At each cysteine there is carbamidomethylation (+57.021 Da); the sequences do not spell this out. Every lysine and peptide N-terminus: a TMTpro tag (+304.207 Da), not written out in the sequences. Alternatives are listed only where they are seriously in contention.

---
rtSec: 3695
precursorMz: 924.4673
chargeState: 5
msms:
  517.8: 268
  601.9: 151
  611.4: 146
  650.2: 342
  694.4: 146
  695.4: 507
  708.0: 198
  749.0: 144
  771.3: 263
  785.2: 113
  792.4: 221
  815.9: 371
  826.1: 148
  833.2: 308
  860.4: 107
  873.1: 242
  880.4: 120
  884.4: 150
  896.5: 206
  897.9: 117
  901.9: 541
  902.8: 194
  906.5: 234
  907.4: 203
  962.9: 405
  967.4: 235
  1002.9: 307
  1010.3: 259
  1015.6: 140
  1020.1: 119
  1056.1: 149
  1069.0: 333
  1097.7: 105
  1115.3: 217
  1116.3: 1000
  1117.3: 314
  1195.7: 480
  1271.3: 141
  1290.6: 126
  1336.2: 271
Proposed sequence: KAPEPAPDTKPAEAEPVEEEHYCDMLCCK
How sure: 0.99
Formula: C175[13C]28H321N41[15N]8O63S4; Calculated mass: 4617.3006 Da; Share of listed intensity explained: 42%; Bond coverage: 14 of 28; Source protein: Cyclic nucleotide-gated channel beta-1 (CNGB1, Q14028); Species: Homo sapiens
Identified fragments:
b4++: 517.8
b6++: 601.9
y2+: 611.4
b7++ or b10+++: 650.2
b8++: 708.0
y3+: 771.3
y16+++: 792.4
b15+++: 815.9
y10++: 860.4
y4+: 884.4
b19+++: 967.4
b20+++: 1010.3
y5+: 1015.6
b21+++: 1056.1
y21+++: 1069.0
y25+++: 1195.7
y7+: 1290.6
y19++: 1336.2

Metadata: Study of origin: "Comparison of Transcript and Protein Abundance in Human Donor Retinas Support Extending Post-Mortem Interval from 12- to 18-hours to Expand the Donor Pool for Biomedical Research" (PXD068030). Sample origin: Homo sapiens. Experimental condition: material: retina (macular punch inferior to fovea); mixed in multiplex: post-mortem interval 12 h and 18 h, 7 donors; fraction: high pH fraction 25% acetonitrile. Peptides were generated by digestion with trypsin. Instrument: Orbitrap Eclipse (fragmentation by CID). Fragments were measured at unit resolution, so match them within 0.5 m/z.